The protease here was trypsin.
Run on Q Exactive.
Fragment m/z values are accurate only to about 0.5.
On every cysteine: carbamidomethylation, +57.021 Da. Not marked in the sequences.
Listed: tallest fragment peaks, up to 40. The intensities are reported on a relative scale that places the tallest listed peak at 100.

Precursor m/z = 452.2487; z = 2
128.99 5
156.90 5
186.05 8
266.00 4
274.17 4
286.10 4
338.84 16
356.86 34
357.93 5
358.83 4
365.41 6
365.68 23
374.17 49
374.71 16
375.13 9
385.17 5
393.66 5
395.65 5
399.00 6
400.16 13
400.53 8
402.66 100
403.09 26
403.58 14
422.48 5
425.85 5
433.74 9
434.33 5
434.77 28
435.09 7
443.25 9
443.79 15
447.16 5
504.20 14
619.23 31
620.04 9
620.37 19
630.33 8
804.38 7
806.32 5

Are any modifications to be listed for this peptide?
None.

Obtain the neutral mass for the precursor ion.
902.483 Da = 2 × (m/z − 1.00728).

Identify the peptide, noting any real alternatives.
1) VGKDETVR - 99%

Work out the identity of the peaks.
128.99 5 a2
156.90 5 none
186.05 8 none
266.00 4 none
274.17 4 y2
286.10 4 none
338.84 16 none
356.86 34 none
357.93 5 none
358.83 4 none
365.41 6 none
365.68 23 none
374.17 49 y6^2+
374.71 16 none
375.13 9 none
385.17 5 none
393.66 5 y7-H2O^2+
395.65 5 none
399.00 6 none
400.16 13 b4
400.53 8 none
402.66 100 y7^2+
403.09 26 none
403.58 14 none
422.48 5 none
425.85 5 none
433.74 9 none
434.33 5 none
434.77 28 none
435.09 7 none
443.25 9 parent-H2O^2+
443.79 15 none
447.16 5 none
504.20 14 y4
619.23 31 y5
620.04 9 y5 M+1
620.37 19 none
630.33 8 b6
804.38 7 y7
806.32 5 none

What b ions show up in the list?
b4 and b6.

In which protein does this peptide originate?
PRIT domain-containing protein (A0AAU7BBB6), residues 994 to 1001.